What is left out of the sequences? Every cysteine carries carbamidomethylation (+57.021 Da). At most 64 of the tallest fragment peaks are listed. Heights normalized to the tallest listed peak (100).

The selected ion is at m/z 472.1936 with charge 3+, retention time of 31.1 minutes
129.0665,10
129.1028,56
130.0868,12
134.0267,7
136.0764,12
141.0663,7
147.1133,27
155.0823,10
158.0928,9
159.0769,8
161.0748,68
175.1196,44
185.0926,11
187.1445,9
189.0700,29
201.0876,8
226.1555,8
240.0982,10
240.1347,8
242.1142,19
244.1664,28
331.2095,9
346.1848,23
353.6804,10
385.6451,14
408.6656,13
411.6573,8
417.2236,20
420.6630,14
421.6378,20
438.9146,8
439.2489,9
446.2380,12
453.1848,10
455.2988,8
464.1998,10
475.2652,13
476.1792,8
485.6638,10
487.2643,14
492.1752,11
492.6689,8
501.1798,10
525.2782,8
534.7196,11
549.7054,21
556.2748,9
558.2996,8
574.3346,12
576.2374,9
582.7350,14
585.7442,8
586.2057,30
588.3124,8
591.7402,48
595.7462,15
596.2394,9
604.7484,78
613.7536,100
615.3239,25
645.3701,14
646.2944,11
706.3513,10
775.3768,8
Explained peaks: 147.1133 = y1 | 244.1664 = y2 | 420.6630 = y8^2 | 534.7196 = y10^2 | 613.7536 = y12^2 | 453.1848 = y13^3 | 189.0700 = b2 | 129.1028 = y1-H2O | 130.0868 = y1-NH3 | 226.1555 = y2-H2O | 556.2748 = y5-NH3 | 411.6573 = y8-H2O^2 | 476.1792 = y9-H2O^2 | 576.2374 = y11-H2O^2 | 604.7484 = y12-H2O^2 | 161.0748 = a2
Proposed peptide: GMGTVEGGDQSNPK with a calcium ion in place of two protons (+37.947 Da) (unlocalised) 0.40

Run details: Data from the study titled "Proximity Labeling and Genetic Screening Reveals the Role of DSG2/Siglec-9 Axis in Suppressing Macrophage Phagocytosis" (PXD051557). The biological source of the sample is Homo sapiens. The sample: strain: A375 melanoma cell line; material: cells; extract: streptavidin enrichment of biotinylated proteins. Protease used: trypsin. The instrument in this experiment was Q Exactive; ions were fragmented by HCD.